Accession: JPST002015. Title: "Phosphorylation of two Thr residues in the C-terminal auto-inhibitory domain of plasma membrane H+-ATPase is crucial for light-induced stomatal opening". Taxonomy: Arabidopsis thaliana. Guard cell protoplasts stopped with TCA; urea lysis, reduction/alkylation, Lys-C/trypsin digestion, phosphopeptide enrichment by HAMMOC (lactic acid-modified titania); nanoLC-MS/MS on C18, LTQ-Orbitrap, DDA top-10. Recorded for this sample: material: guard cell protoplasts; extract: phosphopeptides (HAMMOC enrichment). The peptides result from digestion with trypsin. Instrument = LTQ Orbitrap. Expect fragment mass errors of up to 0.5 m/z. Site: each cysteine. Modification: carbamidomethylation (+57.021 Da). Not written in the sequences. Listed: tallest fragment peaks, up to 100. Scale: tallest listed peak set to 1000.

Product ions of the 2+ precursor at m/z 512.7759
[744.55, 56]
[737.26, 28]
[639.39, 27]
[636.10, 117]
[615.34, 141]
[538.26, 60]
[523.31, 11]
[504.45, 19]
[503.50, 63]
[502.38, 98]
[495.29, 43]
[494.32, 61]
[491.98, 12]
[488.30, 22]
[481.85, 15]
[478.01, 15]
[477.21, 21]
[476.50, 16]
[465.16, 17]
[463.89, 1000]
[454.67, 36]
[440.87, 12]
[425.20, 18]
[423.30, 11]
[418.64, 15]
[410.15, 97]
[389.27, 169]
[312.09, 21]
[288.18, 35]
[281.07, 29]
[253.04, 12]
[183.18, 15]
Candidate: S[+79.9663]LELLTLR, 0.99
Modifications: phosphorylation on S1
Elemental formula: C42H78N11O16P
Calculated mass: 1023.5366 Da
Share of listed intensity explained: 83%
Bonds covered: 5 of 7
Measured neutral mass: 1023.537 Da
Stretches of unproven order: S1-L2, L7-R8
Assigned peaks:
- precursor-H3PO4++, 463.89
- y3, 389.27
- y5, 615.34
- b5, 636.10
- y4, 502.38
- b3, 410.15
- b5-H3PO4, 538.26
- y6, 744.55
- y2, 288.18
- b2, 281.07
- b6, 737.26
- b6-H3PO4, 639.39
- b3-H3PO4, 312.09
- b4-H3PO4, 425.20
- b2-H3PO4, 183.18